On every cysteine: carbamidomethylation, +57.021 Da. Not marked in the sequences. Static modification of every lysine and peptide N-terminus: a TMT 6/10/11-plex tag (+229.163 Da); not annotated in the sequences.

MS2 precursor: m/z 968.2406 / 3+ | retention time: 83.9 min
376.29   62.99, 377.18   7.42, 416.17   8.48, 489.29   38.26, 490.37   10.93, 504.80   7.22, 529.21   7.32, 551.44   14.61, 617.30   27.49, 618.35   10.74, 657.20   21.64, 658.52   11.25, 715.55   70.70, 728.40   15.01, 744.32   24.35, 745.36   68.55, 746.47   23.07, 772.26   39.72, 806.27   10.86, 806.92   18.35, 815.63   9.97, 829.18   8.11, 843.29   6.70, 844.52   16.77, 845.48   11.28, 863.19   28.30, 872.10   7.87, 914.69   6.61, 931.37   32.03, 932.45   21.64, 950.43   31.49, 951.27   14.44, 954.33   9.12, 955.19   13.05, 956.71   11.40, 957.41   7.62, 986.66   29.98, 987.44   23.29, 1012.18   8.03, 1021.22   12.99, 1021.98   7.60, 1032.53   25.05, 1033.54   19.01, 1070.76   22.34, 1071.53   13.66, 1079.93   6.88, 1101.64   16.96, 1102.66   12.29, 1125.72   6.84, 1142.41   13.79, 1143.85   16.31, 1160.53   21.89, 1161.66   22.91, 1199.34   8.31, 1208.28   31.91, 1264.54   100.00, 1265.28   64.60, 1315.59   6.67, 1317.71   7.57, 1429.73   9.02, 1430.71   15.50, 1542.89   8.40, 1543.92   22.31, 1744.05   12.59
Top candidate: SVLQSPLFSQILSLQTSVQQLK
Reliability: 0.99
Explained intensity: 67% | Bonds covered: 17 of 21 | Organism: Homo sapiens | Measured neutral mass: 2901.700 Da | Order not shown by the fragments: S1-V2, P6-L7, S9-I11
Peak identities:
376.29 → y1
377.18 → y1 M+1
416.17 → b2
489.29 → y2
490.37 → y2 M+1
529.21 → b3
551.44 → b8^2+
617.30 → y3
618.35 → y3 M+1
657.20 → b4
715.55 → b11^2+
728.40 → y11-H2O^2+ or y4-NH3
744.32 → b5
745.36 → y4
746.47 → y4 M+1
772.26 → b12^2+
806.27 → b13-H2O^2+
815.63 → b13^2+
844.52 → y5
845.48 → y5 M+1
863.19 → b14-H2O^2+
872.10 → b14^2+
931.37 → y6
932.45 → y6 M+1
954.33 → b7
986.66 → b16^2+
1021.22 → b17-H2O^2+
1032.53 → y7
1033.54 → y7 M+1
1101.64 → b8
1102.66 → b8 M+1
1143.85 → b19^2+
1160.53 → y8
1264.54 → b21^2+
1429.73 → b11
1542.89 → b12

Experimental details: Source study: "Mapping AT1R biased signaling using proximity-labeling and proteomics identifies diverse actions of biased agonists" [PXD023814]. The sample was prepared from Homo sapiens. Sample details: material: cells (streptavidin-enriched proximity-labeled proteins); genotype: doxycycline-inducible AT1R-APEX overexpression; extract: biotin-streptavidin enrichment; method: TMT multiplexed labeling, Orbitrap. The protease here was trypsin. Acquired with CID fragmentation. The fragment scans are low resolution (about ±0.5 m/z).